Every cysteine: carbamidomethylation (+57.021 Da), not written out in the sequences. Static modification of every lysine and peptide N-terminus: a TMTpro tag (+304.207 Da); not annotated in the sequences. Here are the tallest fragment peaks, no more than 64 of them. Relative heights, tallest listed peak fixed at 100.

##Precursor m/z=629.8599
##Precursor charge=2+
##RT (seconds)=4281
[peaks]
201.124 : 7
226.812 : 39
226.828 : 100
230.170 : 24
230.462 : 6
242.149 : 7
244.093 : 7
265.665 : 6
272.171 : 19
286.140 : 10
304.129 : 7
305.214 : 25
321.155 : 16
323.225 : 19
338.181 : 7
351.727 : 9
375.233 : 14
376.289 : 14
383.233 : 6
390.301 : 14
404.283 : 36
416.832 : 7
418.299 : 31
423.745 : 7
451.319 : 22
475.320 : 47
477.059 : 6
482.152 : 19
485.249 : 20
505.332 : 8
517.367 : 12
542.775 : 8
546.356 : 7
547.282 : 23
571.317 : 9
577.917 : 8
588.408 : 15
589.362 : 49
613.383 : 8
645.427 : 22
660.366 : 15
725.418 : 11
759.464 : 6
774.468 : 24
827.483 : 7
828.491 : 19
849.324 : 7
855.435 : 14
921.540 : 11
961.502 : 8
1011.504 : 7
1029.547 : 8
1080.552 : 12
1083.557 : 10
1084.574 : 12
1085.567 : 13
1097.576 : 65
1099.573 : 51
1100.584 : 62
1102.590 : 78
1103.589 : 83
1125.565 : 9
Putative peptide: VLQEFYR
Certainty: strong, 90%
Modified residues: only the fixed ones; Chemical formula: C53[13C]7H92N12[15N]2O15; Monoisotopic mass: 1257.7042 Da; Share of listed intensity explained: 16%; Backbone bonds with an ion: 5 of 6; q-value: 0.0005; Protein: Protoheme IX farnesyltransferase (ctaB, Q6MR11); Organism: Bdellovibrio bacteriovorus; Observed mass: 1257.705 Da
Peak assignments: 305.21 -> tag ion, 321.16 -> y2-NH3, 338.18 -> y2, 376.29 -> a1, 404.28 -> b1, 485.25 -> y3, 517.37 -> b2, 645.43 -> b3, 774.47 -> b4, 855.44 -> y6, 921.54 -> b5

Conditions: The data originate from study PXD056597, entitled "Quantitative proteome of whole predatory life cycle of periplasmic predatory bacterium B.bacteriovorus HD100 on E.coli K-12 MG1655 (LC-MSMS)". The sample originates from Bdellovibrio bacteriovorus HD100. Sample conditions: strain: HD100 and K-12 MG1655; material: cell pellet; genotype: wild type; medium: Ca/HEPES buffer. The sample was digested using trypsin. The experiment used Orbitrap Fusion Lumos as its mass spectrometer.